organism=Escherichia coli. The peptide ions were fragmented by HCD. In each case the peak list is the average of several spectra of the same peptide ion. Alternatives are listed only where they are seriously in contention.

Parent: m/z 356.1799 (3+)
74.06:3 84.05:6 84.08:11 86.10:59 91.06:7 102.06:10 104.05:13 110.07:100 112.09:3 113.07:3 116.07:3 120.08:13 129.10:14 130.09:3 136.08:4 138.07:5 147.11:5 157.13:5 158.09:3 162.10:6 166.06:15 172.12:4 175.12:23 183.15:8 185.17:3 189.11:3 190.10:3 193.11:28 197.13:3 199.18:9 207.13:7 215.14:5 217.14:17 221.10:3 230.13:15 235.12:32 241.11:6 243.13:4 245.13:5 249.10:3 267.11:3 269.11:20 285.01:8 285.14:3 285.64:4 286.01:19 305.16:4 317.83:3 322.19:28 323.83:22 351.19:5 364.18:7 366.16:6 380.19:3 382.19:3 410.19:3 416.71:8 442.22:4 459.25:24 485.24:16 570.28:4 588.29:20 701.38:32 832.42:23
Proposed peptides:
#1 PHMLEHFR	near certain, 99%
Monoisotopic mass: 1065.5178 Da | Share of listed intensity explained: 75% | Source protein: Phosphate acetyltransferase (pta, P0A9M8) | Location: 265-272 | Order not fixed by the main ion series: none
Peak assignments:
74.06 3 n/a
84.05 6 immonium E-H2O
84.08 11 n/a
86.10 59 immonium L/I
91.06 7 n/a
102.06 10 immonium E
104.05 13 immonium M
110.07 100 immonium H
112.09 3 immonium R-NH3
113.07 3 n/a
116.07 3 n/a
120.08 13 immonium F
129.10 14 n/a
130.09 3 n/a
136.08 4 n/a
138.07 5 n/a
147.11 5 n/a
157.13 5 n/a
158.09 3 y1-NH3
162.10 6 n/a
166.06 15 n/a
172.12 4 n/a
175.12 23 y1
183.15 8 n/a
185.17 3 n/a
189.11 3 n/a
190.10 3 n/a
193.11 28 n/a
197.13 3 n/a
199.18 9 n/a
207.13 7 a2
215.14 5 int. LE-CO
217.14 17 int. ML-CO
221.10 3 n/a
230.13 15 y3^2
235.12 32 b2
241.11 6 int. HM-CO
243.13 4 int. LE
245.13 5 int. ML
249.10 3 int. EH-H2O
267.11 3 int. EH
269.11 20 int. HM
285.01 8 n/a
285.14 3 int. HF
285.64 4 y4-H2O^2
286.01 19 n/a
305.16 4 y2-NH3
317.83 3 n/a
322.19 28 y2
323.83 22 y7^3
351.19 5 y5^2
364.18 7 n/a
366.16 6 b3
380.19 3 int. LEH
382.19 3 int. HML
410.19 3 n/a
416.71 8 y6^2
442.22 4 y3-NH3
459.25 24 y3
485.24 16 y7^2
570.28 4 y4-H2O
588.29 20 y4
701.38 32 y5
832.42 23 y6